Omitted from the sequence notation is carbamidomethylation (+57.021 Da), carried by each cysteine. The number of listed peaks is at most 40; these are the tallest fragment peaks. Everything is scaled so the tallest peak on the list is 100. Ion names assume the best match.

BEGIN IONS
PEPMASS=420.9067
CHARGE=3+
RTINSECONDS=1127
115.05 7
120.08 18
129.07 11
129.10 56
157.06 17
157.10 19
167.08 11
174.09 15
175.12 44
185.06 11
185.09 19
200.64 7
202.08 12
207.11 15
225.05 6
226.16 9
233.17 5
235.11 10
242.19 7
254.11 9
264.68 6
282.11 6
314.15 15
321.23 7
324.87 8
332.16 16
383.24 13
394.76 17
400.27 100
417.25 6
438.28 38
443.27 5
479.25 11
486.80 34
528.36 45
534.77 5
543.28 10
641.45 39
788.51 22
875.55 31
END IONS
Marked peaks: y1 (175.12) | y3 (400.27) | y3^2 (200.64) | y4 (528.36) | y4^2 (264.68) | y5 (641.45) | y5^2 (321.23) | y6 (788.51) | y6^2 (394.76) | y7 (875.55) | y7^2 (438.28) | y8^2 (486.80) | y8^3 (324.87) | b2 (202.08) | y3-NH3 (383.24) | b2-NH3 (185.06) | a2 (174.09) | int. SP-CO (157.10) | int. SP-H2O (167.08) | int. SP (185.09) | int. SF-CO (207.11) | int. KP (226.16) | int. SF (235.11) | int. LK (242.19) | int. PSF-H2O (314.15) | int. PSF (332.16) | Imm-F (120.08)
Top candidate: NSSPSFLKPKR [99%]
Calculated mass: 1259.6986 Da
Mass error: -0.3 ppm
Backbone bonds with an ion: 8 of 10
Order taken from the database: N1-S2, P9-K10

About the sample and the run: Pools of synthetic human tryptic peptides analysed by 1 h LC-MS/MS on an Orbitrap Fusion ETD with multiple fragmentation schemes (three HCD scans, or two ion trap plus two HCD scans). Experimental condition: run type: standard. Ions fragmented via HCD. The sample consists of synthetic peptides.